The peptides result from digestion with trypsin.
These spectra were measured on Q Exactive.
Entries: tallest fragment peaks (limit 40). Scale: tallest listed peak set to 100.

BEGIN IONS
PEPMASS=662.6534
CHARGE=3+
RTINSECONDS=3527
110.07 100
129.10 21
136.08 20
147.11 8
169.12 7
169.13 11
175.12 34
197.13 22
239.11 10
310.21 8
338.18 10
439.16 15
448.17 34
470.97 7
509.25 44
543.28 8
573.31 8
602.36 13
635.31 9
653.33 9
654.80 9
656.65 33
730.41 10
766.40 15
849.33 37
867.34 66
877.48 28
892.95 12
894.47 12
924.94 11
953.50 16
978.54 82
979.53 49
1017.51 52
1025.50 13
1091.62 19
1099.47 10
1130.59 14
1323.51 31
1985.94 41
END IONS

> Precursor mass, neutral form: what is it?
1984.938 Da = 3 × (m/z − 1.00728).

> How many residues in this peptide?
16 residues.

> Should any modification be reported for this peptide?
Yes. To report: oxidation on M5.

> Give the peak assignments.
175.12 is y1 +R, 602.36 is y5, 730.41 is y6 +Q, 877.48 is y7 +F, 978.54 is y8 +T, 1091.62 is y9 +I, 924.94 is y15^2+, 239.11 is b2 +HT, 448.17 is b7^2+, 439.16 is b7-H2O^2+, 656.65 is parent-H2O^3+, 1985.94 is parent, 110.07 is H immonium

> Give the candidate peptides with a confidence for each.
{"HTEEM(ox)NHITFQINSIR": "very high"}

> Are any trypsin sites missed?
Zero missed sites.

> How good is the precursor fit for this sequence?
The calculated m/z comes out at 662.6548, for an error of -2.1 ppm.

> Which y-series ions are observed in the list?
y1, y5, y6, y7, y8, y9 and y15.